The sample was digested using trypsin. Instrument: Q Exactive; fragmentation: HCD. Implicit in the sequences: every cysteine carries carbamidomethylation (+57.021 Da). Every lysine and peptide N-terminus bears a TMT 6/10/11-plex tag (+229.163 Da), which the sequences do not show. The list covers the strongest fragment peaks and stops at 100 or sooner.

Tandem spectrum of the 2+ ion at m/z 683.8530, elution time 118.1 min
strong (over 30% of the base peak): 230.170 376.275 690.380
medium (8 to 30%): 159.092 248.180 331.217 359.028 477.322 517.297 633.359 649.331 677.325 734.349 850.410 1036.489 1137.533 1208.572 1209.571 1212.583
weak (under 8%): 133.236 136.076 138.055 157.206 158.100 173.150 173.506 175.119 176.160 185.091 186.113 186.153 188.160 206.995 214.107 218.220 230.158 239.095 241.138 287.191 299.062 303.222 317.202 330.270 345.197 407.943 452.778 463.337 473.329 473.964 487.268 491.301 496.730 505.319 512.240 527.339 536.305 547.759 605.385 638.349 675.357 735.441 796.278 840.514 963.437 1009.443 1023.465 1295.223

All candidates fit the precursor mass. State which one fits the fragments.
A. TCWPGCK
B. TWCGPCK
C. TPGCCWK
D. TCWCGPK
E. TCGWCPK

B

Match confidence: high
Annotated peaks: Imm-W = 159.09, intact tag = 230.17, a1+ = 303.22, b1+ = 331.22, y1+ = 376.28, b2+ = 517.30, y2+ = 536.31, y3+ = 633.36, a3+ = 649.33, b3+ = 677.33, y4+ = 690.38, b4+ = 734.35, y5+ = 850.41, y6+ = 1036.49